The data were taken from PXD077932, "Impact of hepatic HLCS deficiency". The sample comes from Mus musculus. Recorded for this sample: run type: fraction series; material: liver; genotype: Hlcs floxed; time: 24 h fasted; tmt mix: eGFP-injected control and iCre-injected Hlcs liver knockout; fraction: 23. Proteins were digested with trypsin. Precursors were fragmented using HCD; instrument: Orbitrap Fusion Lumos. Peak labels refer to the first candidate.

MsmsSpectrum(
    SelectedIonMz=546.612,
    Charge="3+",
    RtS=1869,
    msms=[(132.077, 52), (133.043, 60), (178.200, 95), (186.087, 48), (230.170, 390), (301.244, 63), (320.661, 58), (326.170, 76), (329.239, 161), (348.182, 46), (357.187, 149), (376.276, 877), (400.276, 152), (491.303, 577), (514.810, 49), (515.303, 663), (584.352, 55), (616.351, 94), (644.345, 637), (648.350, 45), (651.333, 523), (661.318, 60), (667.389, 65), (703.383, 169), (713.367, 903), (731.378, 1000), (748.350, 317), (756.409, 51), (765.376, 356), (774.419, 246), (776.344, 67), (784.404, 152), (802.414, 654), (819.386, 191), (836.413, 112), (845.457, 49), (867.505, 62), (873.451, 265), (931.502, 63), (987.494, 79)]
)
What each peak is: y1 (376.276) | y2 (491.303) | y3 (651.333) | y3^2 (326.170) | y4 (765.376) | y5 (836.413) | b1 (329.239) | b2 (400.276) | b3 (515.303) | b4 (644.345) | b5 (731.378) | b6 (802.414) | b7 (873.451) | b8 (987.494) | y4-NH3 (748.350) | y5-NH3 (819.386) | b5-H2O (713.367) | b6-H2O (784.404) | a1 (301.244) | a4 (616.351) | a5 (703.383) | a6 (774.419) | a7 (845.457) | internal-AN (186.087) | imm C(cam) (133.043) | whole tag (230.170)
Suggested sequence: [TMT6plex]-VADESAANC[Carbamidomethyl]DK[TMT6plex] (99%)
Mods: a TMT 6/10/11-plex tag on the N-terminus, carbamidomethylation on C9 and a TMT 6/10/11-plex tag on K11 | Chemical formula: C61[13C]8H114N16[15N]2O25S | Matched intensity: 91% | Backbone bonds with an ion: 10 of 10 | Protein: Albumin (Alb, P07724) | Residues: 78-88 | Protein's organism: Mus musculus | Measured neutral mass: 1636.814 Da | Peptide ends: one end was not made by the enzyme | Order not shown by the fragments: none